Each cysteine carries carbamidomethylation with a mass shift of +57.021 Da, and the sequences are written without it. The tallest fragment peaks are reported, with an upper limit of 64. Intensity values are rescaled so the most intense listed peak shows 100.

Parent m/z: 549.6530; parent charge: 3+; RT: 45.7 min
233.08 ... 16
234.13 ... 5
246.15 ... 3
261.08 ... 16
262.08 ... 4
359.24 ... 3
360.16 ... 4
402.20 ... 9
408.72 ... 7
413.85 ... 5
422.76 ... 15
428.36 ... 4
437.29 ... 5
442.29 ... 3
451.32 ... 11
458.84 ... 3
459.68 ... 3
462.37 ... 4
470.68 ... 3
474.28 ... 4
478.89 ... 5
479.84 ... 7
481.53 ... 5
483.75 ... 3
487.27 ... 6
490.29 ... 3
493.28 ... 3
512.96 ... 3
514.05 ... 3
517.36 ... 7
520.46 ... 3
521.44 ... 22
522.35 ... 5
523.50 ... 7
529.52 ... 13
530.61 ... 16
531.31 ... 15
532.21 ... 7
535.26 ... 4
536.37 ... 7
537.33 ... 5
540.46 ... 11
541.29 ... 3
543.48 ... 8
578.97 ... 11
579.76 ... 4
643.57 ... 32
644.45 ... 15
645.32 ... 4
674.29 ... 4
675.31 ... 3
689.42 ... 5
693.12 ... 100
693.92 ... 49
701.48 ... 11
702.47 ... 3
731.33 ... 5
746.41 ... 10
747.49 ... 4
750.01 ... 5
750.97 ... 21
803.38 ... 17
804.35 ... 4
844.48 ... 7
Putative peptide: SRLGFLGLGGCGLIVK
Reliability: almost certain
Formula: C74H127N21O19S | Intensity explained: 25% | Order not fixed by the main ion series: S1-L6, G12-L13
Peak assignments: y2 = 246.15; y3 = 359.24; y8^2+ = 402.20; b8^2+ = 422.76; b9^2+ = 451.32; y9^2+ = 458.84; y10^2+ = 487.27; y5 = 529.52; b6 = 674.29; y6 = 689.42; b14^2+ = 701.48; b7 = 731.33; y7 = 746.41; y7 isotope = 747.49; b15^2+ = 750.97; y8 = 803.38; y8 isotope = 804.35; b8 = 844.48

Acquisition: The sample: run type: standard; material: synthetic tryptic peptide pool. The peptide ions were fragmented by CID; the mass spectrometer was Orbitrap Fusion ETD. MS2 resolution: low (0.5 m/z tolerance). Source: synthetic peptides.